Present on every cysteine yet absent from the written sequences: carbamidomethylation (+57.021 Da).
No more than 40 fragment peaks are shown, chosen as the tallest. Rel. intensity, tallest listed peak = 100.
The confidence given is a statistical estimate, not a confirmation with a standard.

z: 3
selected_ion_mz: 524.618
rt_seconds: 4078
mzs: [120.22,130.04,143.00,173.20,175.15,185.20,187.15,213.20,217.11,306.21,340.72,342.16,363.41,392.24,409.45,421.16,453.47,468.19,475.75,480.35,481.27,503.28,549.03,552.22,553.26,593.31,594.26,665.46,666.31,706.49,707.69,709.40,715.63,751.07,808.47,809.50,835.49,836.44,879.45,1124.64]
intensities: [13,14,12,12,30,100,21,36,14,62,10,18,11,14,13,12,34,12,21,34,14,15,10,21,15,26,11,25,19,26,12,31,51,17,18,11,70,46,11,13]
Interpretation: AAVVRPDVVLMDMR
Conf.: 99%
PTMs: none
Monoisotopic mass: 1570.8324 Da
Share of listed intensity explained: 38%
Assigned peaks: {"y2": 306.21, "y12 2+": 715.63, "b5-NH3": 480.35, "b7": 709.40, "y1": 175.15, "y12-H2O 2+": 706.49, "y5": 665.46, "y4": 552.22, "b8": 808.47, "y13 2+": 751.07, "b5-NH3 M+1": 481.27, "b2": 143.00, "y3": 421.16, "b8 M+1": 809.50}

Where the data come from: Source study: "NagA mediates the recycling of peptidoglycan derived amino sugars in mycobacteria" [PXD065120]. The sample originates from Mycolicibacterium smegmatis. Sample details: material: whole cells; medium: Middlebrook 7H9; time: mid-exponential phase (OD600 0.8); genotype: wild type. Cleavage enzyme: trypsin. The mass spectrometer was Orbitrap Fusion. Fragment masses are of low resolution, good to about 0.5 m/z.